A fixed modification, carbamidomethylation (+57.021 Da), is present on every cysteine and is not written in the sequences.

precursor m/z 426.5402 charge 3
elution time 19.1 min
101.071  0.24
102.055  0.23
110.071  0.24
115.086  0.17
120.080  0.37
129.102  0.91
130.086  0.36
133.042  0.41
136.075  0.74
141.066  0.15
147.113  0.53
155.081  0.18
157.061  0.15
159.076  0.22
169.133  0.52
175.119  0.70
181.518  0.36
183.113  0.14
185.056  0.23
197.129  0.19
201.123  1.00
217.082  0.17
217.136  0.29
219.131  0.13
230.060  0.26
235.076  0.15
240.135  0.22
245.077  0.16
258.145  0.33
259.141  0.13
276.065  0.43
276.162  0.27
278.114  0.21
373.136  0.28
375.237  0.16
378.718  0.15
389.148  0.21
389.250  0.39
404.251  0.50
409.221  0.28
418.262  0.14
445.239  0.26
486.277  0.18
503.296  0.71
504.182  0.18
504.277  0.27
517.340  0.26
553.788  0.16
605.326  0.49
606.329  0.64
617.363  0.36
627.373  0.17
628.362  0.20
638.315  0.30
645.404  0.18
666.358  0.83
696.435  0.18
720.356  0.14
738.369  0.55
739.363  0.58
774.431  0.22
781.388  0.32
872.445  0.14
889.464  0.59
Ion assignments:
* 101.071 = imm(Q)
* 102.055 = imm(E)
* 129.102 = y1-H2O
* 130.086 = y1-NH3
* 133.042 = a1
* 147.113 = y1
* 258.145 = y2-H2O
* 276.065 = b2
* 373.136 = internal DEQ
* 378.718 = y6-H2O++
* 389.148 = b3
* 404.251 = y3
* 445.239 = y7++
* 504.182 = b4
* 517.340 = y4
* 627.373 = y5-H2O
* 628.362 = y5-NH3
* 645.404 = y5
* 774.431 = y6
* 872.445 = y7-NH3
* 889.464 = y7
Candidate: CDIDEQIKEK
Conf.: 99%
Alternatives: n/a
Modifications: only the fixed ones; Monoisotopic mass: 1276.5969 Da; Mass error: +1.4 ppm; Share of listed intensity explained: 33%; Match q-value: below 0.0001; Stretches of unproven order: C1-D2, K8-E9

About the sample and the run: Sampled organism(s): Toxoplasma gondii ME49. Enzyme used for proteolysis: trypsin. The spectra were recorded on Orbitrap Eclipse.